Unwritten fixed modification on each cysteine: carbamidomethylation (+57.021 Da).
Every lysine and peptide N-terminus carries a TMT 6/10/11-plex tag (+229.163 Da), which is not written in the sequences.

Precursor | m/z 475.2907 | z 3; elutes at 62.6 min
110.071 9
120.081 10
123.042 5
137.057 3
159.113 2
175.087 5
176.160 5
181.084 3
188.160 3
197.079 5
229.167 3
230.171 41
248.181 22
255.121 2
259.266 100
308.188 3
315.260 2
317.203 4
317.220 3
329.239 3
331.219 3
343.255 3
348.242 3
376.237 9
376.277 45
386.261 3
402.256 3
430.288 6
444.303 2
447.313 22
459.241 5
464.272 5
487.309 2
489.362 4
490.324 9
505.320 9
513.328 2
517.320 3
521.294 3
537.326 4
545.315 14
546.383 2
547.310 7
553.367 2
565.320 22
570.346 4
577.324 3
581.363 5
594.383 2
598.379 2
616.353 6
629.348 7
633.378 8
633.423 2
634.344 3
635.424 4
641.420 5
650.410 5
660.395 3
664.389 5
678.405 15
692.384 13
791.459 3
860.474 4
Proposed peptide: VSEFVSVAK 98%
Elemental formula: C60[13C]8H112N12[15N]2O18
Monoisotopic mass: 1422.8488 Da
Bond coverage: 7 of 8
Source protein: Uncharacterized sugar kinase YdjE (ydjE, O34768)
Protein positions: 177-185
Taxon: Bacillus subtilis
Order not fixed by the main ion series: S2-E3
Ion assignments:
- Imm-F, 120.081
- intact tag, 230.171
- b1, 329.239
- y1, 376.277
- y2-NH3, 430.288
- y2, 447.313
- a3, 517.320
- b3, 545.315
- y3, 546.383
- a4, 664.389
- b4, 692.384
- b5, 791.459
- b6-H2O, 860.474

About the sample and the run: Sample species: Bacillus subtilis PY79. Conditions of this sample: strain: PY79; material: mature spores; extract: high pH reversed-phase peptide fraction; fraction: 6. Cleavage enzyme: trypsin. The spectra were recorded on Orbitrap Fusion.